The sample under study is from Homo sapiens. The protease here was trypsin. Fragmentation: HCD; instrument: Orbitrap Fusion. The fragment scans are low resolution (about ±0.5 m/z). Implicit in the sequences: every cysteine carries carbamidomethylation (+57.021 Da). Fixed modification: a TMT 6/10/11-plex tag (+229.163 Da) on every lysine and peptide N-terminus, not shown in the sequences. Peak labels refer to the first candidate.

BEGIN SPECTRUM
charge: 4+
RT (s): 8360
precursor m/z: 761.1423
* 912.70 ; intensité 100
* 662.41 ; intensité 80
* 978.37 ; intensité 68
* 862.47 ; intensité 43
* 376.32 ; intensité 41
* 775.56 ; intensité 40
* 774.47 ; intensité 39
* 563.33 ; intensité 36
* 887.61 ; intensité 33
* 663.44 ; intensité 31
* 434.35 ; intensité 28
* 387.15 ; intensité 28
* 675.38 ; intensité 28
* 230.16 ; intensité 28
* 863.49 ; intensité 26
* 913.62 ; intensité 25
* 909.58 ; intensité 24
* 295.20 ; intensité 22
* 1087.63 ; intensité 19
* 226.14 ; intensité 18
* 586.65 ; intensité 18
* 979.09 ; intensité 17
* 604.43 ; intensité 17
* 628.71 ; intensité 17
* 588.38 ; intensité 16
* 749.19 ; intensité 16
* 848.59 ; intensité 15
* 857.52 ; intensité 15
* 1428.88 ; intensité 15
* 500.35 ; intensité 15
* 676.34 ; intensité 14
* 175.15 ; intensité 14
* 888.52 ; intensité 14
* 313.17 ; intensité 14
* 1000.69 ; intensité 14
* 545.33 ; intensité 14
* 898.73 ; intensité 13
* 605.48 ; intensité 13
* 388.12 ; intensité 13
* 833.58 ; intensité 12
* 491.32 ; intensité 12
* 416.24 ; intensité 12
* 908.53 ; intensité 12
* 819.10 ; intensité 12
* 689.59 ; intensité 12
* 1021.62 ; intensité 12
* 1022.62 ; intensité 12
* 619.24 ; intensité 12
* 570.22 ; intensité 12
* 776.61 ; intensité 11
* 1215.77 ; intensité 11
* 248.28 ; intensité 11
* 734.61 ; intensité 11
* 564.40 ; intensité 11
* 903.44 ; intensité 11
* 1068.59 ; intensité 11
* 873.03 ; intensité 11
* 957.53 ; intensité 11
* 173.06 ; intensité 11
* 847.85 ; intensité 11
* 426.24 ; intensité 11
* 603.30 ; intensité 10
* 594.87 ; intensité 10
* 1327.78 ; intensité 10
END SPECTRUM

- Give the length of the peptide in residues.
  25 amino acid residues.

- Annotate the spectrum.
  [(175.15, "y1 +R"), (434.35, "y4 +ATS"), (563.33, "y5 +E"), (662.41, "y6 +V"), (775.56, "y7 +I"), (862.47, "y8 +S"), (1087.63, "y10 +PQ"), (1021.62, "y18++"), (819.10, "y22+++"), (416.24, "b1 +W"), (588.38, "b3 +GD"), (675.38, "b4 +S"), (774.47, "b5 +V"), (887.61, "b6 +L"), (1000.69, "b7 +L"), (1327.78, "b10 +VDL"), (1428.88, "b11 +T"), (912.70, "b14++ +HEE"), (978.37, "b15++ +M"), (545.33, "y5-H2O"), (564.40, "y5 isotope"), (663.44, "y6 isotope"), (676.34, "b4 isotope"), (776.61, "y7 isotope"), (863.49, "y8 isotope"), (888.52, "b6 isotope")]

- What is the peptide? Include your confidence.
  WGDSVLLVDLTHEEMPQSIVEATSR, 99%

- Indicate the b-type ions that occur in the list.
  b1, b3, b4, b5, b6, b7, b10, b11, b14 and b15.